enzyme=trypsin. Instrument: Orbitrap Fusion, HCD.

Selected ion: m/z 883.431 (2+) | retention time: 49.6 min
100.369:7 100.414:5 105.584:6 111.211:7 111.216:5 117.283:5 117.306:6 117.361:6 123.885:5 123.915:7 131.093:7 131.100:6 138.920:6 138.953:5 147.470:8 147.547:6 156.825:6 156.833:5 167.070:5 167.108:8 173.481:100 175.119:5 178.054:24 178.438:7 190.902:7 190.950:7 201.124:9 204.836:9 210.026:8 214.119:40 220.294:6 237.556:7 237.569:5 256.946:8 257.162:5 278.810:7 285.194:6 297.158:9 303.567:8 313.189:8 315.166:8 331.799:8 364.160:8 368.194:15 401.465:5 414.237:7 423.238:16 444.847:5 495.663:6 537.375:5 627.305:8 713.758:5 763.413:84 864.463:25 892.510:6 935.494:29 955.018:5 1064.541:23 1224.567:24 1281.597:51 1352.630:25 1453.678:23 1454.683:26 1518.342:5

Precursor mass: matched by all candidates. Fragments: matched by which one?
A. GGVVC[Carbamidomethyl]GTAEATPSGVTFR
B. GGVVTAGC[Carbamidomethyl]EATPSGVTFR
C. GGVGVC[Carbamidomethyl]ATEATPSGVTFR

Final answer: B, GGVVTAGC[Carbamidomethyl]EATPSGVTFR. How many b and y ions match? 9 for A, 13 for B and 7 for C.

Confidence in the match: 99%
Ions assigned: 175.12 [y1+], 201.12 [internal VT], 214.12 [b3+], 285.19 [a4+], 313.19 [b4+], 414.24 [b5+], 423.24 [y3+], 763.41 [y7+], 864.46 [y8+], 935.49 [y9+], 1064.54 [y10+], 1224.57 [y11+], 1281.60 [y12+], 1352.63 [y13+], 1453.68 [y14+], 1454.68 [y14+ isotope]